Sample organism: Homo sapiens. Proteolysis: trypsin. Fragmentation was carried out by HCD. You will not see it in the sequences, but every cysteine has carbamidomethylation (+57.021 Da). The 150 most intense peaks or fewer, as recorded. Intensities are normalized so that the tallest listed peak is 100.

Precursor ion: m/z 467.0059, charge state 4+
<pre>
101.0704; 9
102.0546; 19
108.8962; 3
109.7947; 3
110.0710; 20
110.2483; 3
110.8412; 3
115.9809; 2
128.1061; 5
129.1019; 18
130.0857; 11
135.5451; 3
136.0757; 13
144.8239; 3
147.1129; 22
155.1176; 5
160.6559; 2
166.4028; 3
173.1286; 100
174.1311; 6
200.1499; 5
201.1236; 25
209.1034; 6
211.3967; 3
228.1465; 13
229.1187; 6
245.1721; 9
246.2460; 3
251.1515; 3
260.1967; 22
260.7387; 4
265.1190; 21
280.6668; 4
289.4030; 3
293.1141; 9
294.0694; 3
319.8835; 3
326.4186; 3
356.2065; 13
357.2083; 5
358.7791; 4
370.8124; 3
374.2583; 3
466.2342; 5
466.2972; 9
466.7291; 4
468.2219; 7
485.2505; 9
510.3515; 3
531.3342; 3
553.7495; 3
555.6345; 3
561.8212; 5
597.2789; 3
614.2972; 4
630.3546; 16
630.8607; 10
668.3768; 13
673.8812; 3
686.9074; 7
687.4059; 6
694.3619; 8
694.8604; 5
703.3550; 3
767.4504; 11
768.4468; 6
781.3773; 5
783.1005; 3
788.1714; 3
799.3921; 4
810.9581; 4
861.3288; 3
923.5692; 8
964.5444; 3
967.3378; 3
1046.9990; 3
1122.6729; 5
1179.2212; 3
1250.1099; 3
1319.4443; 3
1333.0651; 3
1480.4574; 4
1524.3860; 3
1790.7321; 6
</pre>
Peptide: TVEYLHAQGVVHRDLK (confident)
Modifications: none
Monoisotopic mass: 1863.9955 Da
Matched intensity: 63%
Bond coverage: 9 of 15
Protein match: Ribosomal protein S6 kinase alpha-3 (RPS6KA3, P51812)
Protein positions: 526-541
Neutral mass: 1863.994 Da
Residues whose order the peaks leave open: T1-V2, E3-Y4, A7-V10, R13-D14
What each peak is: imm(Q) = 101.0704, imm(E) = 102.0546, imm(H) = 110.0710, y1-H2O = 129.1019, y1-NH3 = 130.0857, imm(Y) = 136.0757, y1 = 147.1129, a2 = 173.1286, a2 isotope = 174.1311, b2 = 201.1236, internal HA = 209.1034, internal VE = 229.1187, internal LH = 251.1515, y2 = 260.1967, internal EY-CO = 265.1190, internal EY = 293.1141, internal YLHA = 485.2505, y4 = 531.3342, y14+++ = 555.6345, y10++ = 561.8212, y11++ = 630.3546, y11++ isotope = 630.8607, y5 = 668.3768, y12++ = 686.9074, y12++ isotope = 687.4059, y6 = 767.4504, y6 isotope = 768.4468